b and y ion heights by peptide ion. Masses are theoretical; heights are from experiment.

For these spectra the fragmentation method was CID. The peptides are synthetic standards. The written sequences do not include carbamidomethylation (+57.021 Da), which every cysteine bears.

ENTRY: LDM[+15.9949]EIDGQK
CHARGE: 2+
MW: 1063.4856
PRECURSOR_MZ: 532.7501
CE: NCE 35
m/z (Th)               RelativeIntensity %    ion
229.118                20                     b2
275.171                1                      y2
332.193                42                     y3
345.177                1                      y6++
376.154                19                     b3
418.695                100                    y7++
447.220                58                     y4
476.208                38                     y8++
505.196                28                     b4
560.304                38                     y5
618.280                27                     b5
689.346                51                     y6
733.307                31                     b6
790.329                2                      b7
836.382                77                     y7
918.387                14                     b8
951.409                26                     y8

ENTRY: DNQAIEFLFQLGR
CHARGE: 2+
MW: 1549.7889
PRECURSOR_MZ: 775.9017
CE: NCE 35
m/z (Th)               RelativeIntensity %    ion
230.077                1                      b2
232.140                13                     y2
345.224                25                     y3
358.136                8                      b3
367.221                2                      y6++
429.173                29                     b4
473.283                43                     y4
505.277                1                      y8++
542.257                30                     b5
597.338                1                      y10++
620.352                87                     y5
661.367                12                     y11++
671.299                16                     b6
718.388                2                      y12++
733.436                31                     y6
818.368                13                     b7
880.504                51                     y7
931.452                37                     b8
1009.547               100                    y8
1078.520               27                     b9
1122.631               33                     y9
1193.668               18                     y10
1206.579               20                     b10
1319.663               35                     b11
1321.726               2                      y11
1376.684               9                      b12

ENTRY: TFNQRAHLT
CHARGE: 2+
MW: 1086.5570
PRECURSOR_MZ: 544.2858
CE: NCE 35
m/z (Th)               RelativeIntensity %    ion
221.126                5                      y4++
233.150                2                      y2
249.123                2                      b2
299.177                1                      y5++
324.167                1                      b5++
363.166                1                      b3
363.206                1                      y6++
370.208                2                      y3
420.228                10                     y7++
428.215                38                     b7++
441.246                1                      y4
484.757                100                    b8++
491.225                2                      b4
493.762                11                     y8++
597.347                3                      y5
647.326                3                      b5
718.363                6                      b6
725.405                3                      y6
839.448                10                     y7
855.422                12                     b7
968.506                1                      b8
986.517                1                      y8

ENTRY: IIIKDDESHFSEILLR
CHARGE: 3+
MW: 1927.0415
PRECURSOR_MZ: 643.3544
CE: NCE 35
m/z (Th)               RelativeIntensity %    ion
201.147                1                      y3++
227.175                6                      b2
288.203                2                      y2
292.194                1                      b5++
322.211                1                      y5++
340.259                2                      b3
401.287                4                      y3
414.229                1                      b7++
439.261                1                      y7++
468.354                1                      b4
507.790                9                      y8++
514.371                8                      y4
526.275                16                     b9++
551.306                14                     y9++
583.381                5                      b5
599.809                18                     b10++
615.828                11                     y10++
673.341                10                     y11++
698.408                8                      b6
707.846                4                      b12++
730.446                50                     y6
730.854                50                     y12++
764.388                6                      b13++
794.902                40                     y13++
820.930                3                      b14++
827.451                10                     b7
851.444                100                    y14++
877.472                31                     b15++
877.514                31                     y7
907.986                3                      y15++
914.483                6                      b8
1014.573               3                      y8
1051.542               2                      b9
1101.605               2                      y9
1198.610               1                      b10
1230.648               1                      y10
1285.642               1                      b11
1345.675               1                      y11
1414.685               1                      b12
1460.702               1                      y12
1527.769               1                      b13
1640.853               1                      b14